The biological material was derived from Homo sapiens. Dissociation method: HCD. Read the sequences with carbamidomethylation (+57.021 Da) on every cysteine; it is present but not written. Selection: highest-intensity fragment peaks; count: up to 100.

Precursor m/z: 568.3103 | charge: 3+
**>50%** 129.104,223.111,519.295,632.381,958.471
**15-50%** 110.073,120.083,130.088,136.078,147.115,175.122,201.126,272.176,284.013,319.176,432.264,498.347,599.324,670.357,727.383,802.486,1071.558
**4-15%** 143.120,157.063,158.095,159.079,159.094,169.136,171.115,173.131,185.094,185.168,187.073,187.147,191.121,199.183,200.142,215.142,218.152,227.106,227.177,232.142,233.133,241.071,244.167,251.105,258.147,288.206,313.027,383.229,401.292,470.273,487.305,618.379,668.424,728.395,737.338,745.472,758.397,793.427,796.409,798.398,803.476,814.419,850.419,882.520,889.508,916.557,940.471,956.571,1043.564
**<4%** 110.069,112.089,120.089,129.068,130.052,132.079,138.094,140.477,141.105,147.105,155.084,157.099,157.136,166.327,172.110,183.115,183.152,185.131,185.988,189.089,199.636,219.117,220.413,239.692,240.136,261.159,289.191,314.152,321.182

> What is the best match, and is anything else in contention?
1. RALEEAGSSGILSLSGR (0.99)

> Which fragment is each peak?
519.295  y5
632.381  y6
958.471  b10
432.264  y4
1071.558  b11
599.324  b5
175.122  y1
201.126  internal-LS
670.357  b6
319.176  y3
727.383  b7
802.486  y8
173.131  internal-LS-CO
143.120  internal-GI-CO
940.471  b10-H2O
199.183  internal-IL-CO
1043.564  a11
258.147  internal-SGI
889.508  y9
470.273  b4
796.409  b8-H2O
232.142  y2
814.419  b8
745.472  y7
227.177  internal-IL
158.095  y1-NH3
171.115  internal-GI
129.068  internal-AG
240.136  internal-SGI-H2O
157.136  internal-AL-CO
183.115  internal-LS-H2O
185.131  internal-AL
112.089  immonium R-NH3

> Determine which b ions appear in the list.
b4, b5, b6, b7, b8, b10 and b11.

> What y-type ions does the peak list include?
y1, y2, y3, y4, y5, y6, y7, y8 and y9.